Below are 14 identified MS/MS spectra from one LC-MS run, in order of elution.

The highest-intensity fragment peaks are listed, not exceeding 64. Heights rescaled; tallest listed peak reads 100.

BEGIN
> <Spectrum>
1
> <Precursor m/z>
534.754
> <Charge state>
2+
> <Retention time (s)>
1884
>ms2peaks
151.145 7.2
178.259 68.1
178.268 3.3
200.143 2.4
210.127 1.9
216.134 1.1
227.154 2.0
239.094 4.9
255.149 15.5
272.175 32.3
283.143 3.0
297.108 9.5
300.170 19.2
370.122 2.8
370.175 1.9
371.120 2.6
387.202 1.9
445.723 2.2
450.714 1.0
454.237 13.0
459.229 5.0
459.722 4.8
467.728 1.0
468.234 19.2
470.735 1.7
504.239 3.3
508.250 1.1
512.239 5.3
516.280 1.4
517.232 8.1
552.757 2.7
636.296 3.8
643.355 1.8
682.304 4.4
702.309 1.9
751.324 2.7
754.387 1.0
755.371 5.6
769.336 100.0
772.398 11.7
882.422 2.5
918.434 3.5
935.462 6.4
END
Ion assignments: 297.108 is y2+ +YD, 682.304 is y5+ +KQE, 769.336 is y6+ +S, 882.422 is y7+ +I, 300.170 is b2+ +WI, 387.202 is b3+ +S, 643.355 is b5+ +KQ, 772.398 is b6+ +E, 935.462 is b7+ +Y, 468.234 is b7++, 751.324 is y6-H2O+, 754.387 is b6-H2O+, 755.371 is b6-NH3+, 918.434 is b7-NH3+, 459.229 is b7-H2O++, 459.722 is b7-NH3++, 272.175 is a2+, 216.134 is int SK
Best hit: WISKQEYD
ID confidence: confident
PTMs: none
Order not shown by the fragments: K4-Q5

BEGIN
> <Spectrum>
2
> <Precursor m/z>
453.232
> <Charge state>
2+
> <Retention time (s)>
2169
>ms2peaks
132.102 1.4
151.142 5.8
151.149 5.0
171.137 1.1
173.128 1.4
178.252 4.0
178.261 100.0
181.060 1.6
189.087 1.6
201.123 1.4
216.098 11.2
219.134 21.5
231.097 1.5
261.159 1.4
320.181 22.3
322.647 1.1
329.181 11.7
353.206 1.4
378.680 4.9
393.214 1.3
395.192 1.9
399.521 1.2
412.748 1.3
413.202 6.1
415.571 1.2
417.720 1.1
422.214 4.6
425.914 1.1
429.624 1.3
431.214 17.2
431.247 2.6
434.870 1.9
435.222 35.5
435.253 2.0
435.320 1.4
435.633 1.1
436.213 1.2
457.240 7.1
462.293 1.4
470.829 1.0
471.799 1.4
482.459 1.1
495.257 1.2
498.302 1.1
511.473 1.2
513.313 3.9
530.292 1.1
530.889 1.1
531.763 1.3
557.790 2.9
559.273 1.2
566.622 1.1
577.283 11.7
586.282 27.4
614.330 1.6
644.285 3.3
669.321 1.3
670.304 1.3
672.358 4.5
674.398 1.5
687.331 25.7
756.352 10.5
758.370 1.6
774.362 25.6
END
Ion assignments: 132.102 is y1+ +I, 219.134 is y2+ +S, 320.181 is y3+ +T, 577.283 is y5+ +QE, 216.098 is b2+ +SQ, 329.181 is b3+ +I, 457.240 is b4+ +Q, 586.282 is b5+ +E, 687.331 is b6+ +T, 774.362 is b7+ +S, 201.123 is y2-H2O+, 431.214 is y4-H2O+, 559.273 is y5-H2O+, 672.358 is y6-H2O+, 669.321 is b6-H2O+, 670.304 is b6-NH3+, 756.352 is b7-H2O+, 189.087 is int TS, 231.097 is int ET
Best hit: SQIQETSI
ID confidence: confident
PTMs: none
Order not shown by the fragments: S1-Q2

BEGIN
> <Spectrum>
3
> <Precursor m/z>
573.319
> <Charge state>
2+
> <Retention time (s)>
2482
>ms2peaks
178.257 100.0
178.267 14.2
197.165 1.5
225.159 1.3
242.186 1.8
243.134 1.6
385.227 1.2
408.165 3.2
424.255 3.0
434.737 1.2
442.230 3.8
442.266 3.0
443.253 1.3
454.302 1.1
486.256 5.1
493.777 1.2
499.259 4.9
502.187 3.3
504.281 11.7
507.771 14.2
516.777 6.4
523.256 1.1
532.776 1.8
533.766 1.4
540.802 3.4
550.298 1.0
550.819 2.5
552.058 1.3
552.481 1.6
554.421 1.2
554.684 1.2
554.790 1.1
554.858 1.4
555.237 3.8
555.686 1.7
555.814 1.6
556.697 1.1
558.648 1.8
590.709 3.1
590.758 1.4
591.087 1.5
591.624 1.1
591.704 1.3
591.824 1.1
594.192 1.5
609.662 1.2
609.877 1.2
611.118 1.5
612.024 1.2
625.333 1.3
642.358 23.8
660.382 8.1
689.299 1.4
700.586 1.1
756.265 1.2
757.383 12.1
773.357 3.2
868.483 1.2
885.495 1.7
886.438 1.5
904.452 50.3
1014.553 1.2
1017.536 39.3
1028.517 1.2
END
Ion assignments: 486.256 is y4+, 642.358 is y5+ +R, 757.383 is y6+ +D, 904.452 is y7+ +F, 1017.536 is y8+ +L, 242.186 is b2+ +KL, 504.281 is b4+ +FD, 660.382 is b5+ +R, 885.495 is b7+ +PQ, 443.253 is b7++, 507.771 is b8++ +E, 243.134 is y2-H2O+, 625.333 is y5-NH3+, 886.438 is y7-H2O+, 225.159 is b2-NH3+, 434.737 is b7-NH3++, 499.259 is b8-NH3++
Best hit: KLFDRPQEL
ID confidence: confident
PTMs: none
Order not shown by the fragments: P6-Q7

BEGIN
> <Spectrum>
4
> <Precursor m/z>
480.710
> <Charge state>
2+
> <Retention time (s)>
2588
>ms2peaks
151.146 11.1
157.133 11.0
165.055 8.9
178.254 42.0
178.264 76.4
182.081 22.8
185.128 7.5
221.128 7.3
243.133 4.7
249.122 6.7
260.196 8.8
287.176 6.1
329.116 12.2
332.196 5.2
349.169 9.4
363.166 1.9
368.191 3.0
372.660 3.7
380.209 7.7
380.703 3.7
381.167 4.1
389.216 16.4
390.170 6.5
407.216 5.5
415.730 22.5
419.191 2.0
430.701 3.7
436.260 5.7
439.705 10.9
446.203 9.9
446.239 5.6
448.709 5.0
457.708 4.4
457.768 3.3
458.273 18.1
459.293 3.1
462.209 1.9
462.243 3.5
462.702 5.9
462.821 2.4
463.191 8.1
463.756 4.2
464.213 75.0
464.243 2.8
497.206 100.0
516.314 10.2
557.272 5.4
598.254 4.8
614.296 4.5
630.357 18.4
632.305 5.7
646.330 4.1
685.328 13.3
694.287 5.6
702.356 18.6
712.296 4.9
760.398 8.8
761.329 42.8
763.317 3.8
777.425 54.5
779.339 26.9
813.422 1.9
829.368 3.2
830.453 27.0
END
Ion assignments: 182.081 is y1+ +Y, 329.116 is y2+ +M[Oxidation], 497.206 is y4+ +PA, 598.254 is y5+ +T, 712.296 is y6+ +N, 249.122 is b2+ +TF, 363.166 is b3+ +N, 464.213 is b4+ +T, 632.305 is b6+ +PA, 779.339 is b7+ +M[Oxidation], 694.287 is y6-H2O+, 446.203 is b4-H2O+, 614.296 is b6-H2O+, 761.329 is b7-H2O+, 221.128 is a2+, 448.709 is precursor-CH4SO++
Best hit: TFNTPAM[Oxidation]Y
ID confidence: confident
PTMs: oxidation on M7
Order not shown by the fragments: T1-F2, P5-A6
Another precursor seems to contribute: ALFNGAQKL (2+, m/z 481.28): 185.128 is b2+, 260.196 is y2+, 332.196 is b3+, 446.239 is b4+, 459.293 is y4+, 516.314 is y5+, 630.357 is y6+, 702.356 is b7+, 777.425 is y7+, 830.453 is b8+

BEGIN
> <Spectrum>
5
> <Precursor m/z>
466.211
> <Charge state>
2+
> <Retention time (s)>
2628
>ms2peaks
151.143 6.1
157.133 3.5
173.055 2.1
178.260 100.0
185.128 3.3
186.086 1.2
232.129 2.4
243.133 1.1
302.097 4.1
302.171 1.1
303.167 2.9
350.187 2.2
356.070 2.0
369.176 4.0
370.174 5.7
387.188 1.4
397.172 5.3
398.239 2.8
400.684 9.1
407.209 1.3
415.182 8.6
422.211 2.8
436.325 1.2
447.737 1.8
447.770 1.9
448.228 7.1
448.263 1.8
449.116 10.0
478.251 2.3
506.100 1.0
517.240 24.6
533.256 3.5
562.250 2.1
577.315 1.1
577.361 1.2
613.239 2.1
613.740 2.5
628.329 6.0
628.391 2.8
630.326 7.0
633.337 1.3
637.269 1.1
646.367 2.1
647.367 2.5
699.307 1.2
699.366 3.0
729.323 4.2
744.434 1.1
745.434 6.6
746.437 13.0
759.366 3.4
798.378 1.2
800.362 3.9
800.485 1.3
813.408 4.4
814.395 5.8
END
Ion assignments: 370.174 is y3+ +HVD, 517.240 is y4+ +F, 630.326 is y5+ +I, 759.366 is y6+ +E, 173.055 is b2+ +GD, 302.097 is b3+ +E, 415.182 is b4+ +I, 562.250 is b5+ +F, 699.307 is b6+ +H, 798.378 is b7+ +V, 397.172 is b4-H2O+, 387.188 is a4+
Best hit: GDEIFHVD
ID confidence: confident
PTMs: none
Order not shown by the fragments: G1-D2

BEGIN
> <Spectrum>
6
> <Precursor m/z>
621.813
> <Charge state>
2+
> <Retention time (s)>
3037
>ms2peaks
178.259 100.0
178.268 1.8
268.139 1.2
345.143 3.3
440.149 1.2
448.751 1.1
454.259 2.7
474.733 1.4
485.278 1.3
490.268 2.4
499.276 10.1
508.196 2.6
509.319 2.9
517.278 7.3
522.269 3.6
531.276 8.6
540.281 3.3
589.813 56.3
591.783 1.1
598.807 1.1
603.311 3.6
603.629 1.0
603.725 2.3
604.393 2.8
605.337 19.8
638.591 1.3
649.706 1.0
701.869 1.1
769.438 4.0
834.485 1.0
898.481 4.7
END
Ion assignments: 345.143 is y2+ +YY, 268.139 is b2+ +[Gln->pyro-Glu]-QR, 509.319 is b4+ +LK, 769.438 is b6+ +IM[Oxidation], 898.481 is b7+ +E, 531.276 is b8++ +Y, 604.393 is b5-H2O+, 834.485 is b7-CH4SO+, 522.269 is b8-H2O++, 589.813 is precursor-CH4SO++
Best hit: [Gln->pyro-Glu]-QRLKIM[Oxidation]EYY
ID confidence: fairly confident
PTMs: cyclisation to pyroglutamate on the N-terminus and oxidation on M6
Order not shown by the fragments: Q1-R2, L3-K4, I5-M6

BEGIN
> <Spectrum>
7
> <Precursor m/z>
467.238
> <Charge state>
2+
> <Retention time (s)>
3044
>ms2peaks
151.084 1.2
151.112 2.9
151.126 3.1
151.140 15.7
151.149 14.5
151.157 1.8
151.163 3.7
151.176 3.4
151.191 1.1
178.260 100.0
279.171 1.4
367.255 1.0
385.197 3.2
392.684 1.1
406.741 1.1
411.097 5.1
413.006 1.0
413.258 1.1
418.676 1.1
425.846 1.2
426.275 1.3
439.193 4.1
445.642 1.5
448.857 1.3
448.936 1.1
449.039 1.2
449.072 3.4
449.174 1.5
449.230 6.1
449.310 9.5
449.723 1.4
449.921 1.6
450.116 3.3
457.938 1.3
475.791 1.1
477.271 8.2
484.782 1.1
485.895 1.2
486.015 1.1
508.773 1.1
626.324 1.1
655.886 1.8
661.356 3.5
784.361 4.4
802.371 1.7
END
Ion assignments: 279.171 is y2+ +FI, 477.271 is y4+ +PT, 661.356 is y6+ +PS, 802.371 is b8+, 439.193 is b5-H2O+, 784.361 is b8-H2O+
Best hit: GQSPSPTFI
ID confidence: fairly confident
PTMs: none
Order not shown by the fragments: G1-S3, P4-S5, P6-T7

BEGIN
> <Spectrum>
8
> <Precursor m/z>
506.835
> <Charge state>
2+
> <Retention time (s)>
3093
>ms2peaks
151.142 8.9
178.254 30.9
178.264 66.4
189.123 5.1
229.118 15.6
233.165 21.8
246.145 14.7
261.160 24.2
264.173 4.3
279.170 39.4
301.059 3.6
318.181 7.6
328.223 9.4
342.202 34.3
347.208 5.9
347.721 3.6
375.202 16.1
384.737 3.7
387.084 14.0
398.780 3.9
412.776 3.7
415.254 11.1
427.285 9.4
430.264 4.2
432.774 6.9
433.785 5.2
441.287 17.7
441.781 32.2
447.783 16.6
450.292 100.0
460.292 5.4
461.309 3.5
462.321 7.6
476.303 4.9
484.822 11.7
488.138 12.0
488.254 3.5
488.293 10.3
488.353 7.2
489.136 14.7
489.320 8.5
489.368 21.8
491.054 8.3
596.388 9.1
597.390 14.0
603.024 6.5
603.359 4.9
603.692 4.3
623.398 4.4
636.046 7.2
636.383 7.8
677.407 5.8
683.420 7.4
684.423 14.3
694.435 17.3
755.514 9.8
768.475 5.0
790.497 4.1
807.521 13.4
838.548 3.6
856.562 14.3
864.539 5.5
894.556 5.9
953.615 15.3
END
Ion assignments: 189.123 is y2+ +GL, 755.514 is y7+, 856.562 is y8+ +T, 264.173 is b4++, 412.776 is b7++ +LAL, 441.287 is b8++ +G, 838.548 is y8-H2O+, 623.398 is b5-NH3+, 694.435 is b6-NH3+, 347.721 is b6-NH3++, 807.521 is b7-NH3+, 864.539 is b8-NH3+, 432.774 is b8-NH3++
Best hit: RTLRLALGL
ID confidence: fairly confident
PTMs: none
Order not shown by the fragments: L3-R4, L5-L7

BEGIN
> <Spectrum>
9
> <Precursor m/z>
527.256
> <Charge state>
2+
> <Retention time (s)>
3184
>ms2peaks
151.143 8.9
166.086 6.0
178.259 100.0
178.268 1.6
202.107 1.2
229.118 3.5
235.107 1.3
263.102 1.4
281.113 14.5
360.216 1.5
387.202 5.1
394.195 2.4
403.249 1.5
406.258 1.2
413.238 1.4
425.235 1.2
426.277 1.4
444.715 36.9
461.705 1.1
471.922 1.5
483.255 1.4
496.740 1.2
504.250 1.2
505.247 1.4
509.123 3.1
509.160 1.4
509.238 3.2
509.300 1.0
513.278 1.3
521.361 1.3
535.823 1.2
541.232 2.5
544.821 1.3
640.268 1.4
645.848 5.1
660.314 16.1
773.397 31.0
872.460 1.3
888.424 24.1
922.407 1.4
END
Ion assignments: 166.086 is y1+ +F, 281.113 is y2+ +D, 394.195 is y3+ +I, 541.232 is y4+ +M[Oxidation], 513.278 is b5+, 660.314 is b6+ +M[Oxidation], 773.397 is b7+ +I, 387.202 is b7++, 888.424 is b8+ +D, 444.715 is b8++, 263.102 is y2-H2O+, 229.118 is int DI
Best hit: GRADIM[Oxidation]IDF
ID confidence: confident
PTMs: oxidation on M6
Order not shown by the fragments: G1-I5

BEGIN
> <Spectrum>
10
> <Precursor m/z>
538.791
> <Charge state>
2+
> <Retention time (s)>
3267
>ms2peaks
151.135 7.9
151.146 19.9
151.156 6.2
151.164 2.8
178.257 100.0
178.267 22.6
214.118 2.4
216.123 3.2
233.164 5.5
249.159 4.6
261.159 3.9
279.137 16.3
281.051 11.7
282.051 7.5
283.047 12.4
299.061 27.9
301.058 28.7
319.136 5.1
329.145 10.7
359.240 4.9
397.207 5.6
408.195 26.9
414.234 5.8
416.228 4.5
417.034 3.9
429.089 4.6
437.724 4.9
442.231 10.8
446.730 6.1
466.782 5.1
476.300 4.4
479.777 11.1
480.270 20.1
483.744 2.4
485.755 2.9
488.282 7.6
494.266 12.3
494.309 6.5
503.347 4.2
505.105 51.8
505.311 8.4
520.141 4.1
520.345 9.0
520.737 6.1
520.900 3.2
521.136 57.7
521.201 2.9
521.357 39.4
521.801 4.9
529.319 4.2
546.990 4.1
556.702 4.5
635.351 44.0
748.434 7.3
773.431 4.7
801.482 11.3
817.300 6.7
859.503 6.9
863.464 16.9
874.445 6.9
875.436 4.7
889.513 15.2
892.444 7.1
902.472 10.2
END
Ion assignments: 359.240 is y3+ +RIA, 488.282 is y4+ +E, 635.351 is y5+ +F, 748.434 is y6+ +I, 863.464 is y7+ +D, 214.118 is b2+ +VN, 329.145 is b3+ +D, 442.231 is b4+ +I, 874.445 is b7+ +FER, 437.724 is b7++, 494.266 is b8++ +I, 485.755 is b8-NH3++, 414.234 is a4+
Best hit: VNDIFERIA
ID confidence: confident
PTMs: none
Order not shown by the fragments: V1-N2

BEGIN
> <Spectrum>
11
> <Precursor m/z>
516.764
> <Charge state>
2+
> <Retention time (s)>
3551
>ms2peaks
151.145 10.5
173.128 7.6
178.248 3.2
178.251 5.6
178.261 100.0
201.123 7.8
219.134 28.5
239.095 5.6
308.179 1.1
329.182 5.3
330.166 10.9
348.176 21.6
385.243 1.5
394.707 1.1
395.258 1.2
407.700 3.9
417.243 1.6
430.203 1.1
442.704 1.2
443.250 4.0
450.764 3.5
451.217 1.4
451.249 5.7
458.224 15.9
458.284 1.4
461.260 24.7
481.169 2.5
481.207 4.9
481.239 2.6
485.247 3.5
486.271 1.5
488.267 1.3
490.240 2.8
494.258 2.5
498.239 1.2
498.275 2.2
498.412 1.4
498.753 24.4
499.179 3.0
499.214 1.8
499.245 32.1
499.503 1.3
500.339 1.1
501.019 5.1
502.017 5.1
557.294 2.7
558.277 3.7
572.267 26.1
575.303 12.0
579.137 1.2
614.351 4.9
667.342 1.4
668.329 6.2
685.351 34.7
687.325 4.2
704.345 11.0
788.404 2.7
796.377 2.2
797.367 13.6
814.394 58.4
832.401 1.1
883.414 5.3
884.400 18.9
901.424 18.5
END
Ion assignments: 219.134 is y2+ +SL, 348.176 is y3+ +E, 461.260 is y4+ +L, 575.303 is y5+ +N, 704.345 is y6+ +E, 832.401 is y7+ +Q, 201.123 is b2+ +SL, 329.182 is b3+ +Q, 458.224 is b4+ +E, 572.267 is b5+ +N, 685.351 is b6+ +L, 814.394 is b7+ +E, 901.424 is b8+ +S, 330.166 is y3-H2O+, 443.250 is y4-H2O+, 557.294 is y5-H2O+, 558.277 is y5-NH3+, 687.325 is y6-NH3+, 667.342 is b6-H2O+, 668.329 is b6-NH3+, 796.377 is b7-H2O+, 797.367 is b7-NH3+, 883.414 is b8-H2O+, 884.400 is b8-NH3+, 173.128 is a2+
Best hit: SLQENLESL
ID confidence: confident
PTMs: none
Order not shown by the fragments: S1-L2

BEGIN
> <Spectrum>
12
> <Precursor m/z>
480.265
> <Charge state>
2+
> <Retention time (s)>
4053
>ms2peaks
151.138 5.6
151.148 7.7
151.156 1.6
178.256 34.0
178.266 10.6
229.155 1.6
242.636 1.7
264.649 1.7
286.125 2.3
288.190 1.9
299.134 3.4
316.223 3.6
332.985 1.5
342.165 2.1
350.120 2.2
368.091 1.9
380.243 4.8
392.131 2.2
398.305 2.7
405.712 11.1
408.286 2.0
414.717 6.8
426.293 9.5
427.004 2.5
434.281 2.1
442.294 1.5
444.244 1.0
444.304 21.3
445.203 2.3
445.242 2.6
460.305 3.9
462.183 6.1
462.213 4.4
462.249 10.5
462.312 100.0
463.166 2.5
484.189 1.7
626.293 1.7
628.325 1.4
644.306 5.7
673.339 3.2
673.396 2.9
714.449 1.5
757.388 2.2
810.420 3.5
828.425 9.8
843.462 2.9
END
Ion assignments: 316.223 is y3+ +LAI, 673.396 is y6+ +PLM[Oxidation], 644.306 is b6+, 757.388 is b7+ +L, 828.425 is b8+ +A, 626.293 is b6-H2O+, 810.420 is b8-H2O+
Best hit: GQTPLM[Oxidation]LAI
ID confidence: fairly confident
PTMs: oxidation on M6
Order not shown by the fragments: G1-T3, P4-M6

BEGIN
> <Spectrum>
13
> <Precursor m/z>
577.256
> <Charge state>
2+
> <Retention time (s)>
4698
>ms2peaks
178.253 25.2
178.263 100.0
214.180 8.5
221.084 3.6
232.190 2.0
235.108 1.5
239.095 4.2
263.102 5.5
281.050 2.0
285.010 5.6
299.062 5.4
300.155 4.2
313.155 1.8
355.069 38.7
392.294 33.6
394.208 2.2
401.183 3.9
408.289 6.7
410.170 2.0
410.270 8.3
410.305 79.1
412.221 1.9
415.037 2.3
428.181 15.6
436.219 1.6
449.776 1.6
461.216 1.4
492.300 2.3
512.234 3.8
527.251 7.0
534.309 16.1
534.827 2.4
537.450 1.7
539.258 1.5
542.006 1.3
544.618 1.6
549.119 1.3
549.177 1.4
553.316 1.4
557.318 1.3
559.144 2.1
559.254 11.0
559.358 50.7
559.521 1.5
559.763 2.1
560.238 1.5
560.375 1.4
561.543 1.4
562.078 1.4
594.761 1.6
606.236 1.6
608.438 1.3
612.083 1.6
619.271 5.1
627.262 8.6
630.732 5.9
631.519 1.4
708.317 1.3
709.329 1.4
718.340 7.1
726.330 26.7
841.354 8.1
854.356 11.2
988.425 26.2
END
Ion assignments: 313.155 is y2+ +FF, 428.181 is y3+ +D, 527.251 is y4+ +V, 854.356 is y7+ +PDD, 300.155 is b3+ +LDA, 512.234 is b5+ +PD, 627.262 is b6+ +D, 726.330 is b7+ +V, 841.354 is b8+ +D, 988.425 is b9+ +F, 410.170 is y3-H2O+, 708.317 is b7-H2O+
Best hit: LDAPDDVDFF
ID confidence: confident
PTMs: none
Order not shown by the fragments: L1-A3, P4-D5

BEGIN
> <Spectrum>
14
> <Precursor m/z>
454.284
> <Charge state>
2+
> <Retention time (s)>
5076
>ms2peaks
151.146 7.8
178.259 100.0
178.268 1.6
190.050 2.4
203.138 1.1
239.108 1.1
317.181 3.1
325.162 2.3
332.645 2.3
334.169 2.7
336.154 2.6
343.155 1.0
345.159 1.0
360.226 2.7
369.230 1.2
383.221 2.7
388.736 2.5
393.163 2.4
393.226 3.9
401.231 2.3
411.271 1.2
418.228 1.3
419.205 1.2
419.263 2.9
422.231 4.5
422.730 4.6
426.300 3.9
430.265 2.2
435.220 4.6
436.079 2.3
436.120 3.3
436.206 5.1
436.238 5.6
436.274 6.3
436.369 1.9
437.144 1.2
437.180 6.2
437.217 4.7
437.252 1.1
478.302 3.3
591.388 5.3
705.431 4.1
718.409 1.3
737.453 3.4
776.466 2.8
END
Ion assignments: 203.138 is y2+ +AL, 317.181 is y3+ +N, 430.265 is y4+ +L, 737.453 is y7+ +PPI, 478.302 is b5+, 591.388 is b6+ +L, 705.431 is b7+ +N, 776.466 is b8+ +A
Best hit: GLPPILNAL
ID confidence: fairly confident
PTMs: none
Order not shown by the fragments: G1-L2, P3-I5

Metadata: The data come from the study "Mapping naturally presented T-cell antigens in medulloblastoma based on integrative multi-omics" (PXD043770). Organism(s): Homo sapiens. The sample: material: brain tumor tissue; clinical group: medulloblastoma; extract: HLA class I immunoprecipitation (W6/32). The peptides were measured without protease digestion. Which instrument and fragmentation? Orbitrap Fusion Lumos and CID.